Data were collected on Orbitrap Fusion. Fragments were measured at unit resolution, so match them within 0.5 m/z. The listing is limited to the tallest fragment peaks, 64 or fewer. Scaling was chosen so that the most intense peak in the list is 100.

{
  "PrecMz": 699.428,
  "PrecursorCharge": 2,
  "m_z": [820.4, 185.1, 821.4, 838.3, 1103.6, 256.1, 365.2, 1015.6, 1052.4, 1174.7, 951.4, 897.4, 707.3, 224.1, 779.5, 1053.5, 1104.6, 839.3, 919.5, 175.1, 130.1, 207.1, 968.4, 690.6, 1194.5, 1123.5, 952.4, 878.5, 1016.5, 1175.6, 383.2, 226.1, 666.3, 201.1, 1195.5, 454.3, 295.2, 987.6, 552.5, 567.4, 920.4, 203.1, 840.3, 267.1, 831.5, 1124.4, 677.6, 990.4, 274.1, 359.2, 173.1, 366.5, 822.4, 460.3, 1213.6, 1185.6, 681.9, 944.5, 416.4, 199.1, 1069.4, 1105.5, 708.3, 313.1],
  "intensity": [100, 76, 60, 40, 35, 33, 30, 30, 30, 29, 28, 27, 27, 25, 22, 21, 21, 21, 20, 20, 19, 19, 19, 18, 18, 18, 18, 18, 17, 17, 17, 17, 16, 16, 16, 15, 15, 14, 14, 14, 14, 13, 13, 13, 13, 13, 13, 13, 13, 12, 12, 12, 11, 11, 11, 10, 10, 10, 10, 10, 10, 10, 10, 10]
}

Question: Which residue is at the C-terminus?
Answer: The residue is arginine (R).

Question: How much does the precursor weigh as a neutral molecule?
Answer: A neutral mass of 1396.841 Da follows from (m/z − 1.00728) × 2.

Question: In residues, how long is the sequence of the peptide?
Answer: 13 amino acid residues.

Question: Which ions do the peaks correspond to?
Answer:
m/z 185.1: y1 +R(+10)
m/z 383.2: y3 +PT
m/z 454.3: y4 +A
m/z 567.4: y5 +L
m/z 666.3: y6 +V
m/z 779.5: y7 +L
m/z 878.5: y8 +V
m/z 1103.6: y10 +PQ
m/z 552.5: y10^2
m/z 1174.7: y11 +A
m/z 224.1: b2 +GR(+10)
m/z 295.2: b3 +A
m/z 831.5: b8
m/z 416.4: b8^2
m/z 944.5: b9 +L
m/z 1015.6: b10 +A
m/z 1213.6: b12 +PT
m/z 365.2: y3-H2O
m/z 207.1: b2-NH3
m/z 267.1: a3
m/z 987.6: a10
m/z 690.6: parent-H2O^2
m/z 1016.5: b10 13C
m/z 1104.6: y10 13C
m/z 1175.6: y11 13C

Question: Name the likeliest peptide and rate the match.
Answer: GR(+10)APQVLVLAPTR(+10), very high

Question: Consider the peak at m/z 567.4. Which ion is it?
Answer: m/z 567.4, ion y5, the last 5 residues (LAPTR), charge 1+.